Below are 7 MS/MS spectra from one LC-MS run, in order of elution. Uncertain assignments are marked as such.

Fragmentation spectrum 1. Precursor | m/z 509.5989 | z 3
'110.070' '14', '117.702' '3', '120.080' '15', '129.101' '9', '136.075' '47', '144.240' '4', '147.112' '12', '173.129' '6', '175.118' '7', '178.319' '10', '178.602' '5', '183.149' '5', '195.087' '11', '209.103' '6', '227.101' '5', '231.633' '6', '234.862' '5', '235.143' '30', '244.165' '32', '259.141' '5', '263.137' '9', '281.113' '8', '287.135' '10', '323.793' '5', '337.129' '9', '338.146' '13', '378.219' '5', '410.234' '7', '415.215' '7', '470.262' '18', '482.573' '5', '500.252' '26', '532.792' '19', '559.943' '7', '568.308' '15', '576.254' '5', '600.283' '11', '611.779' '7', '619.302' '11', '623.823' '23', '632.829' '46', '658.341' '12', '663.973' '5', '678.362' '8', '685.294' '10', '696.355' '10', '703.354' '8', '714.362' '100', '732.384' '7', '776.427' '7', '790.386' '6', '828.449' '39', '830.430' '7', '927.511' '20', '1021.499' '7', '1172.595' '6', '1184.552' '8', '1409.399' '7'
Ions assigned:
147.112 → y1 +K
244.165 → y2 +P
470.262 → y4 +PE
658.341 → y6 +ST
828.449 → y8 +GI
927.511 → y9 +V
532.792 → y10^2+ +H
568.308 → y11^2+ +A
632.829 → y12^2+ +E
714.362 → y13^2+ +Y
263.137 → b2 +VY
600.283 → b5 +EAH
129.101 → y1-H2O
623.823 → y12-H2O^2+
235.143 → a2
209.103 → internal AH
227.101 → internal PE
338.146 → internal EAH
110.070 → immonium H
136.075 → immonium Y
Leading candidate: VYEAHVGISTPEPK [secure]

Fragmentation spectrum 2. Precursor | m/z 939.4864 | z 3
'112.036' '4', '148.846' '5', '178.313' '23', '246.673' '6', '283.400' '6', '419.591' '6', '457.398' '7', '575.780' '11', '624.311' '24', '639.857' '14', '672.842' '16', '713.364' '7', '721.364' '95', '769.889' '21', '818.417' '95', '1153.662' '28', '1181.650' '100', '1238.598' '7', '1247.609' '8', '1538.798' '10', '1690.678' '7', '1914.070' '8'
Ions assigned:
713.364 → y7
575.780 → y12^2+
1247.609 → y13 +P
624.311 → y13^2+
672.842 → y14^2+ +P
721.364 → y15^2+ +P
769.889 → y16^2+ +P
818.417 → y17^2+ +P
1181.650 → b13
639.857 → b14^2+ +P
1153.662 → a13
Leading candidate: GRGPPPPPPSAGLPPPPPPPGADSPAPGER [uncertain]

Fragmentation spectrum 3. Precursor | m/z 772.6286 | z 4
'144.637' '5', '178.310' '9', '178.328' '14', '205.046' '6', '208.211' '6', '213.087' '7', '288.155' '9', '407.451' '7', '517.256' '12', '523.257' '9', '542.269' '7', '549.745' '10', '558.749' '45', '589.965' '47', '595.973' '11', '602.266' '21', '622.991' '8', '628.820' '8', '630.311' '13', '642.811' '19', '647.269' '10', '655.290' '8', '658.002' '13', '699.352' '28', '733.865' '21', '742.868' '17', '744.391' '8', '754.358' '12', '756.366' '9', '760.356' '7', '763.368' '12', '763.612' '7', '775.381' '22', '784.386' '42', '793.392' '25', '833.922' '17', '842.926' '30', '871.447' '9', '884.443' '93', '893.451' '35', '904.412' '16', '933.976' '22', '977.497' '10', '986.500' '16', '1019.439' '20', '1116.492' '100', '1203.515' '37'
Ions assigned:
760.356 → y7
904.412 → y9 +GS
1019.439 → y10 +D
1116.492 → y11 +P
558.749 → y11^2+
1203.515 → y12 +S
602.266 → y12^2+
642.811 → b11^2+
699.352 → b12^2+ +I
742.868 → b13^2+ +S
793.392 → b14^2+ +T
842.926 → b15^2+ +V
893.451 → b16^2+ +T
595.973 → b16^3+
986.500 → b18^2+ +VS
658.002 → b18^3+
549.745 → y11-H2O^2+
733.865 → b13-H2O^2+
784.386 → b14-H2O^2+
833.922 → b15-H2O^2+
884.443 → b16-H2O^2+
933.976 → b17-H2O^2+
977.497 → b18-H2O^2+
213.087 → internal PD
288.155 → internal STV
Leading candidate: LRTNHFGHTGYISTVTVSPDGSLC(+125.05)ASGGK [probable]

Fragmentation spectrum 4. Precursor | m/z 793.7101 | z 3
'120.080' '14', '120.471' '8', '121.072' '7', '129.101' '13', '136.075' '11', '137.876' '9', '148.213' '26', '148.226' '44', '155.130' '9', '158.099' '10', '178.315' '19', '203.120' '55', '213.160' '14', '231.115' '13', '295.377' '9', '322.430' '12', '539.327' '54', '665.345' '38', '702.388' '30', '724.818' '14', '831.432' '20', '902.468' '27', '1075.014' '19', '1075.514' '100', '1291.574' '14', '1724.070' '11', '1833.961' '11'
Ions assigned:
539.327 → y5
702.388 → y6 +Y
831.432 → y7 +E
902.468 → y8 +A
231.115 → b2 +MV
203.120 → a2
120.080 → immonium F
136.075 → immonium Y
Leading candidate: MVPSKPM(+15.99)C(+125.05)VESFAEYPPLGR [probable]

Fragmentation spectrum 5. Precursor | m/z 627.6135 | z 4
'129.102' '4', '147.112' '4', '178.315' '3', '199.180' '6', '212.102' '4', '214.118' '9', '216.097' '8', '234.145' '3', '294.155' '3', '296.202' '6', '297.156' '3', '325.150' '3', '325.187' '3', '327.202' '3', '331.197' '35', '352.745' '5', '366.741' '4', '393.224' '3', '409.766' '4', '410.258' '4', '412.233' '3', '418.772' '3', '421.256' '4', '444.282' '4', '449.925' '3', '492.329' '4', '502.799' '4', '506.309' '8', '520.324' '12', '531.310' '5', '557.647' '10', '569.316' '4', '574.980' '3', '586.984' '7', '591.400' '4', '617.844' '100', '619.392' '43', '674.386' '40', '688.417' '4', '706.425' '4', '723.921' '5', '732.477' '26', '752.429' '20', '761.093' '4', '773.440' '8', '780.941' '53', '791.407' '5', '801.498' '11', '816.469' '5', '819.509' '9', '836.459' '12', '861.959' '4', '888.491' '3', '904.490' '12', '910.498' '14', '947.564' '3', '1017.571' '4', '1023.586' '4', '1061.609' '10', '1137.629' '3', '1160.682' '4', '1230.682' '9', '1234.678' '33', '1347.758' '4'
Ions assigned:
147.112 → y1 +K
234.145 → y2 +S
331.197 → y3 +P
444.282 → y4 +L
773.440 → y7 +SEL
910.498 → y8 +H
1023.586 → y9 +I
1137.629 → y10 +N
569.316 → y10^2+
1234.678 → y11 +P
617.844 → y11^2+
412.233 → y11^3+
1347.758 → y12 +L
674.386 → y12^2+
449.925 → y12^3+
723.921 → y13^2+ +V
752.429 → y14^2+ +G
780.941 → y15^2+ +G
888.491 → y17^2+ +SQ
761.093 → y22^3+
421.256 → b4
520.324 → b5 +V
619.392 → b6 +V
732.477 → b7 +I
366.741 → b7^2+
819.509 → b8 +S
410.258 → b8^2+
947.564 → b9 +Q
502.799 → b10^2+ +G
1061.609 → b11 +G
531.310 → b11^2+
1160.682 → b12 +V
129.102 → y1-H2O
836.459 → y16-NH3^2+
801.498 → b8-H2O
199.180 → a2
492.329 → a5
591.400 → a6
212.102 → internal PN
214.118 → internal GGV
216.097 → internal SQ
294.155 → internal GHV
325.187 → internal LPN
327.202 → internal GGVL
393.224 → internal GHVV
Leading candidate: LLGHVVISQGGVLPNIHSELLPSK [secure]

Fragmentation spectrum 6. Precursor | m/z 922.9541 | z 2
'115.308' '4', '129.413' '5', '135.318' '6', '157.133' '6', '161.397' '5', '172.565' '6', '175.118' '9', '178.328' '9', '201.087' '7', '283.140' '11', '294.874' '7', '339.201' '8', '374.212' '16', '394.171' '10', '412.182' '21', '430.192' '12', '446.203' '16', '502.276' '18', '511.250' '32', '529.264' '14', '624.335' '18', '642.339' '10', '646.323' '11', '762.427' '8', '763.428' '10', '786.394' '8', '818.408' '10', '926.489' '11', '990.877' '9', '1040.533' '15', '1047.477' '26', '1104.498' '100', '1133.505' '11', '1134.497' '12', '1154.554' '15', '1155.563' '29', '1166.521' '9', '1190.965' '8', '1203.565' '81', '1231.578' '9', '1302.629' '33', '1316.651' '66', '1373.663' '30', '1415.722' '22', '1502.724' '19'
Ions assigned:
446.203 → y3 +C(+125.05)AK
646.323 → y5 +TV
818.408 → y7 +TA
1047.477 → y10 +GGD
1104.498 → y11 +G
1203.565 → y12 +V
1316.651 → y13 +I
1415.722 → y14 +V
201.087 → b2 +EA
430.192 → b5 +GAT
529.264 → b6 +V
412.182 → b5-H2O
511.250 → b6-H2O
624.335 → b7-H2O
Leading candidate: EAGATVIVGGGDTATVC(+125.05)AK [secure]

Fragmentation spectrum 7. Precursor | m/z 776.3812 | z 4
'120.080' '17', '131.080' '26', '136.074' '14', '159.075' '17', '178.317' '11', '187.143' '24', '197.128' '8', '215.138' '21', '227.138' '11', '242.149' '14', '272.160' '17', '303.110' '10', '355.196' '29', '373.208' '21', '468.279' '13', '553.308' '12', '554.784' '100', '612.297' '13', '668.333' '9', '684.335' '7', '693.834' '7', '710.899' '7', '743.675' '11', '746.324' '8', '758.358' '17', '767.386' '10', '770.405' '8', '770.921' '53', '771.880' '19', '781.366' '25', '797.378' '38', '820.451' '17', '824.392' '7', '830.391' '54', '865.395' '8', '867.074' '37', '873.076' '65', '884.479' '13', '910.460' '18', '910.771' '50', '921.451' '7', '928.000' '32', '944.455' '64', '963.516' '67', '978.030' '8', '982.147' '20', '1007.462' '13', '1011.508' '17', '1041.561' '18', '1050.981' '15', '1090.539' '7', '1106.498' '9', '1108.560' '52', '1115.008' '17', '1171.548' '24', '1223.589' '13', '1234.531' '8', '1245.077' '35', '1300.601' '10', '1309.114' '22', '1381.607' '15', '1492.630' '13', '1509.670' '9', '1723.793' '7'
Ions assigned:
553.308 → y4
668.333 → y5 +D
797.378 → y6 +E
910.460 → y7 +I
1011.508 → y8 +T
1108.560 → y9 +P
554.784 → y9^2+
1223.589 → y10 +D
612.297 → y10^2+
693.834 → y11^2+ +Y
865.395 → y14^2+ +VDE
1007.462 → y16^2+ +HF
1050.981 → y17^2+ +S
1115.008 → y18^2+ +Q
743.675 → y18^3+
1171.548 → y19^2+ +I
781.366 → y19^3+
1245.077 → y20^2+ +F
830.391 → y20^3+
1309.114 → y21^2+ +Q
873.076 → y21^3+
910.771 → y22^3+ +I
944.455 → y23^3+ +T
982.147 → y24^3+ +L
159.075 → b2 +SA
272.160 → b3 +L
373.208 → b4 +T
1106.498 → y18-NH3^2+
1300.601 → y21-NH3^2+
355.196 → b4-H2O
468.279 → b5-H2O
131.080 → a2
771.880 → prec-H2O^4+
187.143 → internal LT-CO
197.128 → internal LT-H2O
215.138 → internal LT
242.149 → internal IQ
120.080 → immonium F
136.074 → immonium Y
Leading candidate: SALTIQFIQSHFVDEYDPTIEDSYRK [secure]

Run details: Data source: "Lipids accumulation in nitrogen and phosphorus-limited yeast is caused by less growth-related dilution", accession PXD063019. Species listed for the study: Yarrowia lipolytica and Rhodotorula toruloides. Sample details: strain: IFO0880; material: cells; method: label-free data-dependent acquisition, Orbitrap Fusion Lumos. The protease used was trypsin. Fragment ions were generated by HCD.